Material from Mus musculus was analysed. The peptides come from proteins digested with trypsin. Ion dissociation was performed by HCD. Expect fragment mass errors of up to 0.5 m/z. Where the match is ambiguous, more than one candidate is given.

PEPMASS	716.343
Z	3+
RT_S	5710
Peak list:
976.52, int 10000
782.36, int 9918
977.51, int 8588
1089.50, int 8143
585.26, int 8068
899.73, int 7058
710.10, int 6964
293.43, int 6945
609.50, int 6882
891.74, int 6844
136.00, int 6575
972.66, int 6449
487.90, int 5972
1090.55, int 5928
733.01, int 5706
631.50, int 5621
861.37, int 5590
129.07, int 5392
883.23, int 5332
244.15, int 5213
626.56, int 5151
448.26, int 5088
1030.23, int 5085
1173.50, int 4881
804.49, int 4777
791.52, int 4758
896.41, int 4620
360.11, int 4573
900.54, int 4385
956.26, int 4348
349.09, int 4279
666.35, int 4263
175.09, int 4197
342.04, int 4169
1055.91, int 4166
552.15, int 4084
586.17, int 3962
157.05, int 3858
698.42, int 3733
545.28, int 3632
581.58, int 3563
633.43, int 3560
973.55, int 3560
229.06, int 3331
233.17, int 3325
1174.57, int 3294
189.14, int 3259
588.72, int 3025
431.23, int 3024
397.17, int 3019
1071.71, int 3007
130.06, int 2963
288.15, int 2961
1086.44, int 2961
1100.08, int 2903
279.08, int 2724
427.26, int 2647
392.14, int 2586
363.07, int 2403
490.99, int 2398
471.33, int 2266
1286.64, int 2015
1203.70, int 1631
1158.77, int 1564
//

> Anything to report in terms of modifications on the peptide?
No, nothing to report.

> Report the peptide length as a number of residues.
Peptide length = 17 residues.

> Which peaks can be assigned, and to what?
136.00	imm. Y
157.05	y1-H2O
175.09	y1
189.14	a2
349.09	y3
392.14	b6^2
431.23	y7^2 or y4-NH3
448.26	y4
487.90	y8^2
545.28	y9^2
585.26	y5
586.17	y5 isotope
782.36	b6
861.37	y7
1089.50	y9
1090.55	y9 isotope
1173.50	b9
1174.57	b9 isotope
1286.64	b10

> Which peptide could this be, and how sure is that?
1) ESRFDFIYDLFEHVSSR, probability 99%

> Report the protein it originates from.
Unconventional myosin-X (Myo10, F8VQB6), residues 578 to 594.

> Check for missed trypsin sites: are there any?
1: after R3.

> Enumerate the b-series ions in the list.
b6, b9 and b10.

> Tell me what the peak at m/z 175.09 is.
The ion y1 gives the peak at m/z 175.09; it corresponds to the last residue (R), charge 1+.